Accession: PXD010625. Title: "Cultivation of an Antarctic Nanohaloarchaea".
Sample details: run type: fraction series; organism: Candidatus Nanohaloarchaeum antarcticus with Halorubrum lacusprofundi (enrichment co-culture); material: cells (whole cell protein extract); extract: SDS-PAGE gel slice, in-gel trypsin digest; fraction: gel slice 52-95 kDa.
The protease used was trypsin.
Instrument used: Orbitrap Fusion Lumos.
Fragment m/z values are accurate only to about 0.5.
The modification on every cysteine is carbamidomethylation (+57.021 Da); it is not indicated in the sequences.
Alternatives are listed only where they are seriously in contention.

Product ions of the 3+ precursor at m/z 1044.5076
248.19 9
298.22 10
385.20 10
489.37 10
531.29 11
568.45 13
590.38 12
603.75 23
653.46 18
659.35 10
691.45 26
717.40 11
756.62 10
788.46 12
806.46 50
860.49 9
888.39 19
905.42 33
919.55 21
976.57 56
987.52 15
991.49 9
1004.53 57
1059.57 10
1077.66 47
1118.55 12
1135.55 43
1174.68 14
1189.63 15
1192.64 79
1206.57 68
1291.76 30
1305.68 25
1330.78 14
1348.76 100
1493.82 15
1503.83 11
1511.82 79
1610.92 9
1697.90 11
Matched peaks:
m/z 248.19: y2+ +TK
m/z 489.37: y4+ +QI
m/z 590.38: y5+ +T
m/z 691.45: y6+ +T
m/z 806.46: y7+ +D
m/z 919.55: y8+ +I
m/z 976.57: y9+ +G
m/z 1077.66: y10+ +T
m/z 1192.64: y11+ +D
m/z 1291.76: y12+ +V
m/z 1348.76: y13+ +G
m/z 1511.82: y14+ +Y
m/z 756.62: y14++
m/z 1610.92: y15+ +V
m/z 1697.90: y16+ +S
m/z 385.20: b5+
m/z 905.42: b9+
m/z 1004.53: b10+ +V
m/z 1135.55: b11+ +M
m/z 568.45: b11++
m/z 1206.57: b12+ +A
m/z 1305.68: b13+ +V
m/z 653.46: b13++
m/z 1059.57: y10-H2O+
m/z 1174.68: y11-H2O+
m/z 1330.78: y13-H2O+
m/z 531.29: b6-NH3+
m/z 659.35: b7-H2O+
m/z 888.39: b9-NH3+
m/z 987.52: b10-NH3+
m/z 1118.55: b11-NH3+
m/z 1189.63: b12-NH3+
m/z 1503.83: b15-H2O+
m/z 788.46: y7-H2O+ or b8-H2O+
Proposed peptides: {"AGNAAYEEVVMAVESVYGVDTGIDTTQITK": "99%"}
Modifications: none
Monoisotopic mass: 3130.5016 Da
Precursor mass error: -0.2 ppm
Matched intensity: 93%
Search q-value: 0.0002